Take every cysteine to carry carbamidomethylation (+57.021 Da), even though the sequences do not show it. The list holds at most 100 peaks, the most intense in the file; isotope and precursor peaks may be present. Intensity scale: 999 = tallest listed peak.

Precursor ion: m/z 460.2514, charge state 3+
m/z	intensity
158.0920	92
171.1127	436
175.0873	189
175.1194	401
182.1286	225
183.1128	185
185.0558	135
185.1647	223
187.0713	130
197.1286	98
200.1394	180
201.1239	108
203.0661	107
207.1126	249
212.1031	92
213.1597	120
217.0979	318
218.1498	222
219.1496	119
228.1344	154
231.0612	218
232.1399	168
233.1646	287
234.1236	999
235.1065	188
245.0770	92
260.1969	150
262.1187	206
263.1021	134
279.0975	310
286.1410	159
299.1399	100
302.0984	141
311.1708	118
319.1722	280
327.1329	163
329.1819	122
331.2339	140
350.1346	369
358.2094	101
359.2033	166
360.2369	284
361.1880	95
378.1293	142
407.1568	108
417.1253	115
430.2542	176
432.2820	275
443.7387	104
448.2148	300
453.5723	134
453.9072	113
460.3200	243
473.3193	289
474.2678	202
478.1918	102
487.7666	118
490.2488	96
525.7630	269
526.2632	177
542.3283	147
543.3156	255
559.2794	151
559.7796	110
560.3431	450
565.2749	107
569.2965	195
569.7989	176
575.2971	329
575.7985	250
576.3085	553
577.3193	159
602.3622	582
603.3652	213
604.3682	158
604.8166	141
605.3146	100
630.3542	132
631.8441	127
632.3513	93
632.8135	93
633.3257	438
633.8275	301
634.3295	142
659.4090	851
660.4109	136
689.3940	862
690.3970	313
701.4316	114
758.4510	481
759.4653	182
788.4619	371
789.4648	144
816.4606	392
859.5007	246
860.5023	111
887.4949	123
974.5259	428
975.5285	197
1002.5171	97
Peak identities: 175.1194 [y1], 319.1722 [y3], 448.2148 [y4], 576.3085 [y5], 689.3940 [y6], 788.4619 [y7], 859.5007 [y8], 430.2542 [y8^2], 974.5259 [y9], 487.7666 [y9^2], 569.2965 [y10^2], 604.8166 [y11^2], 633.3257 [y12^2], 171.1127 [b2], 158.0920 [y1-NH3], 559.2794 [y5-NH3], 286.1410 [int(DAV)], 350.1346 [int(AYD)], 407.1568 [int(GAYD)], 569.7989 [y10^2 iso1], 605.3146 [y11^2 iso1], 633.8275 [y12^2 iso1], 634.3295 [y12^2 iso2], 690.3970 [y6 iso1], 789.4648 [y7 iso1], 860.5023 [y8 iso1], 975.5285 [y9 iso1]
Putative IDs:
#1 LGAYDAVLKEGSR (confidence 90%)
Modifications: none
Formula: C60H99N17O20
Monoisotopic mass: 1377.7252 Da
Precursor error: +5.2 ppm
Matched intensity: 33%
Bonds covered: 11 of 12
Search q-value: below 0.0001
Source protein: CTP synthase (pyrG, Q5LTV0)
Stretches of unproven order: G11-S12
Probable second peptide in the scan: IFDDEGVEIGRK, charge 3, m/z 459.91; its peaks: 360.2369 [y3], 473.3193 [y4], 602.3622 [y5], 701.4316 [y6], 758.4510 [y7], 887.4949 [y8], 1002.5171 [y9]

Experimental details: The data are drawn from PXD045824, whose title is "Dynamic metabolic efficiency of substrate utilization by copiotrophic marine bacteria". Organisms in this study: Alteromonas macleodii and Ruegeria pomeroyi DSS-3. Sample conditions: strain: DSS-3; material: cells; medium: glucose + acetate. Digestion protease: trypsin. MS/MS acquired on Orbitrap Fusion.